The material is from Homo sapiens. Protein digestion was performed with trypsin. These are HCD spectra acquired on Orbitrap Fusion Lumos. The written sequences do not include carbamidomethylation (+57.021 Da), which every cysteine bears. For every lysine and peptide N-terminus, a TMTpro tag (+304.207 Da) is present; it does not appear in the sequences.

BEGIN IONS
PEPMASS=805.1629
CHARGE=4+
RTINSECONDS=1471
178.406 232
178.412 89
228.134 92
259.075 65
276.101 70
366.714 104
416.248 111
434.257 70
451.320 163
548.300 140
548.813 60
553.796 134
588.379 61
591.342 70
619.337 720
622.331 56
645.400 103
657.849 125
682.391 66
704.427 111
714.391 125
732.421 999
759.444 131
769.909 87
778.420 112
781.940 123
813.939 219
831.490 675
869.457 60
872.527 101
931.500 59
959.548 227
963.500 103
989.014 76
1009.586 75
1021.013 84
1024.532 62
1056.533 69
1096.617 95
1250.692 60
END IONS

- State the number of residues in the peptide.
  24 amino acid residues.

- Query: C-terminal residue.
  Lysine (K)

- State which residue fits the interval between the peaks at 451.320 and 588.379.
  Gap 137.059: histidine (H), residue mass 137.059.

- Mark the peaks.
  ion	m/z
y1 +K	451.32
y2 +H	588.38
y3 +G	645.40
y4 +N	759.44
y5 +L	872.53
y6 +H	1009.59
y7 +S	1096.62
y7++	548.81
y8++ +M[Oxidation]	622.33
y9++ +A	657.85
y10++ +L	714.39
y11++ +Q	778.42
y12++ +A	813.94
y15++ +GNQ	963.50
y16++ +D	1021.01
y17++ +A	1056.53
b1 +E	434.26
b2 +N	548.30
b3 +A	619.34
b4 +L	732.42
b5 +V	831.49
b6 +Q	959.55
y9-CH4SO	1250.69
y10-CH4SO++	682.39
y11-NH3++	769.91
y12-CH4SO++	781.94
y13-NH3++	869.46
y15-CH4SO++	931.50
y16-CH4SO++	989.01
y17-CH4SO++	1024.53
a3	591.34
a4	704.43
VQ internal	228.13
QM[Oxidation] internal	276.10

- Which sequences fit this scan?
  {"ENALVQM[Oxidation]ADGNQAQLAM[Oxidation]SHLNGHK": "confident"}

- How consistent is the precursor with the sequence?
  From the calculated m/z, 805.1639, an error of -1.2 ppm follows.